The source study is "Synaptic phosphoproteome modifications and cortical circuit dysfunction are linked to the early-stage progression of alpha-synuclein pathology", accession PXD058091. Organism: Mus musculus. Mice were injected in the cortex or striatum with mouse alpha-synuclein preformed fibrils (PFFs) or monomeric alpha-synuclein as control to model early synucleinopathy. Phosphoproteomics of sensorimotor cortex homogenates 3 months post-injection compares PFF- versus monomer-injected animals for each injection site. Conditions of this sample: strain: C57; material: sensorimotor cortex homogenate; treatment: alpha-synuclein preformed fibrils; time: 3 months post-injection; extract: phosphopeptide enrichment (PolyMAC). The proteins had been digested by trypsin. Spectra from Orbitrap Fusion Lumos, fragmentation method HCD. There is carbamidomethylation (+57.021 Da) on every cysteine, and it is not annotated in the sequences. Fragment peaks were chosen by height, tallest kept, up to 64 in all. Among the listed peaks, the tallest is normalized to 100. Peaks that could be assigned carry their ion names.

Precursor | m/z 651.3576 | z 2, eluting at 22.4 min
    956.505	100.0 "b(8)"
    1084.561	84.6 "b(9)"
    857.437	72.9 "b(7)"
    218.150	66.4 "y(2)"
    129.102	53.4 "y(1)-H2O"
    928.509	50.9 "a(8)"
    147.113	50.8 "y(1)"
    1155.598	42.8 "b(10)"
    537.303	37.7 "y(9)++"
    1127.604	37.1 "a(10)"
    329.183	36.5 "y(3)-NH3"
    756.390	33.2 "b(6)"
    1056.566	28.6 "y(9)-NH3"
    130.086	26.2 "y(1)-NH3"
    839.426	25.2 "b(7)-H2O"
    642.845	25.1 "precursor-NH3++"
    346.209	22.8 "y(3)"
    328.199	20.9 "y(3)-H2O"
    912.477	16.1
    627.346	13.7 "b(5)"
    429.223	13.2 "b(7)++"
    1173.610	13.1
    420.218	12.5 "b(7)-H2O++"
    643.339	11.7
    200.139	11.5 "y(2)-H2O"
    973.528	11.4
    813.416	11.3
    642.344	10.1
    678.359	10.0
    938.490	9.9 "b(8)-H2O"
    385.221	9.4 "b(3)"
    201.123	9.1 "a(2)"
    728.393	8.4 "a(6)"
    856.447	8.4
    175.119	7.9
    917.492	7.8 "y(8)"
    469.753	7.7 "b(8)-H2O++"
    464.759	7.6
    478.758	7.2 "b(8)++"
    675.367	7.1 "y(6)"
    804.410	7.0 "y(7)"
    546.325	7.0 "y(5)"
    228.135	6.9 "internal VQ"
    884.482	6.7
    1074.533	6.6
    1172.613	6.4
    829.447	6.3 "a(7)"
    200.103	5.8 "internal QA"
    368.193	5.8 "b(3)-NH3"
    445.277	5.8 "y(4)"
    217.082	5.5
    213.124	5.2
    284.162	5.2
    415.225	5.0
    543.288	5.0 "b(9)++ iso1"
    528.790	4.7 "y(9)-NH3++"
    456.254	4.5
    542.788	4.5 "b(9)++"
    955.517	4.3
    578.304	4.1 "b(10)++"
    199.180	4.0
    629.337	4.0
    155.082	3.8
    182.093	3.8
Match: LDRLEETVQAK
How sure: near certain, 99%
Elemental formula: C55H96N16O20
Precursor mass error: +1.5 ppm
Intensity explained: 85%
Source protein: Coronin-1A (Coro1a, O89053)
Taxon: Mus musculus
Precursor neutral mass: 1300.701 Da